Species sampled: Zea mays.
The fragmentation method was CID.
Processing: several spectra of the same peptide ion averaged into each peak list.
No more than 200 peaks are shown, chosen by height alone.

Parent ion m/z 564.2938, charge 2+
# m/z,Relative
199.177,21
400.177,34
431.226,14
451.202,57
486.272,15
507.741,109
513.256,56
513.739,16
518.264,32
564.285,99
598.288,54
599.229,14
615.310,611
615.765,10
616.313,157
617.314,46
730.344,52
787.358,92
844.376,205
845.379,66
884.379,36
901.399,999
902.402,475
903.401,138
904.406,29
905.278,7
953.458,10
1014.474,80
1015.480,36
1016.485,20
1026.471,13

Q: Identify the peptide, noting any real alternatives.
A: LLGGGDPSQQR (confident, 99%)

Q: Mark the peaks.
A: a2 = 199.177 | y3 = 431.226 | y9(2+) = 451.202 | y10(2+) = 507.741 | b6 = 513.256 | y4 = 518.264 | parent(2+) = 564.285 | y5-NH3 = 598.288 | y5 = 615.310 | y5 isotope = 616.313 | y5 2nd isotope = 617.314 | y6 = 730.344 | y7 = 787.358 | y8 = 844.376 | y8 isotope = 845.379 | y9-NH3 = 884.379 | y9 = 901.399 | y9 isotope = 902.402 | y9 2nd isotope = 903.401 | y9 3rd isotope = 904.406 | b10 = 953.458 | y10 = 1014.474 | y10 isotope = 1015.480 | y10 2nd isotope = 1016.485

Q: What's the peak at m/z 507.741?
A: The peak at m/z 507.741 belongs to y10(2+), i.e. the last 10 residues (LGGGDPSQQR), charge 2+.

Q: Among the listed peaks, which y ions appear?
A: y3, y4, y5, y6, y7, y8, y9 and y10.